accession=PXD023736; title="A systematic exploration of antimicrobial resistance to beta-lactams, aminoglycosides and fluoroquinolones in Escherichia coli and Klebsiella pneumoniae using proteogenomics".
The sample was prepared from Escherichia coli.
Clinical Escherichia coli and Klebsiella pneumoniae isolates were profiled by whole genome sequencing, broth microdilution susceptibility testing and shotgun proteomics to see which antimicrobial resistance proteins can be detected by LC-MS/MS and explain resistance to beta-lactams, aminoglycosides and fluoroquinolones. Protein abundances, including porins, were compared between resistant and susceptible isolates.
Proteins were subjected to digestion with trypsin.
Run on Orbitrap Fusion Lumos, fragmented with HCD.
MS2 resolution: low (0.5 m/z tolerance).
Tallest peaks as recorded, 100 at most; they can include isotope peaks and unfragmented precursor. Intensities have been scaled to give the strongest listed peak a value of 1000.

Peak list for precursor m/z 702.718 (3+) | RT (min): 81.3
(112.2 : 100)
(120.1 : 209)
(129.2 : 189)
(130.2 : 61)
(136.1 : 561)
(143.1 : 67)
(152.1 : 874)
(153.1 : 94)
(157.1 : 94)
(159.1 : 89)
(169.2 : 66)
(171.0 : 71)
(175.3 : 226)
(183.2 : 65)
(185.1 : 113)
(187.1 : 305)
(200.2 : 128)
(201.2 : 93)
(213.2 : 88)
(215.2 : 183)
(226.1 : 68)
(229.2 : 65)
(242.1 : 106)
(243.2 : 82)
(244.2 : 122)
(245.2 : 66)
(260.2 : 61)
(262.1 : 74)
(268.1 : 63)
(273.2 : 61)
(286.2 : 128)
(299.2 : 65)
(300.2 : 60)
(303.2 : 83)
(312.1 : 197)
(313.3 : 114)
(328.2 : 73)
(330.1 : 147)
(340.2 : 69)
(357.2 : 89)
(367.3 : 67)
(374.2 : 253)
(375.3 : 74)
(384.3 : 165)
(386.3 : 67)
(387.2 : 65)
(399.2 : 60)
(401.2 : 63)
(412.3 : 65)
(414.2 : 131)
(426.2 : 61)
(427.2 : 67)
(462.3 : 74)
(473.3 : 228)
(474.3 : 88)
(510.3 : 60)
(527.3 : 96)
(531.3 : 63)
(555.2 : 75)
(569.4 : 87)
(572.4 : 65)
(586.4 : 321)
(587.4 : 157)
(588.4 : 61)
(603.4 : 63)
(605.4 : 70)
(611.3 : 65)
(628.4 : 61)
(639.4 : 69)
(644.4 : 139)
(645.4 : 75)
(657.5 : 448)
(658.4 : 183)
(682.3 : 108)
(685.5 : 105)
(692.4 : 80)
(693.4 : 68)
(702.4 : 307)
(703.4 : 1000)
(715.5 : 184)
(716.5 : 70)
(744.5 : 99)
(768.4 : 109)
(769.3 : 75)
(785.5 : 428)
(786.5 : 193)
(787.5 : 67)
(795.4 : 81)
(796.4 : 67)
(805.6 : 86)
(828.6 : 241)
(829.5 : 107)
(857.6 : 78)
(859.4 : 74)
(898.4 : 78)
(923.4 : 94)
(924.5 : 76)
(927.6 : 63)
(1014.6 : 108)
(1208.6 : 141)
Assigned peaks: 175.3 y1 | 303.2 y2 | 152.1 y2^2+ | 374.2 y3 | 473.3 y4 | 586.4 y5 | 657.5 y6 | 785.5 y7 | 215.2 b2 | 286.2 b3 | 414.2 b4 | 527.3 b5 | 328.2 b6^2+ | 1208.6 b11 | 157.1 y1-H2O | 639.4 y6-H2O | 768.4 y7-NH3 | 268.1 b3-H2O | 510.3 b5-NH3 | 187.1 a2 | 569.4 b10^2+ or y5-NH3 | 120.1 immonium F | 136.1 immonium Y | 375.3 y3 isotope | 474.3 y4 isotope | 587.4 y5 isotope | 658.4 y6 isotope | 786.5 y7 isotope
Proposed sequence: DVAQLKGFYDAIQALVAQR [0.99]
Molecular formula: C95H152N26O28
Monoisotopic mass: 2105.1269 Da
Species: Escherichia coli
Order not fixed by the main ion series: D1-V2, G7-A11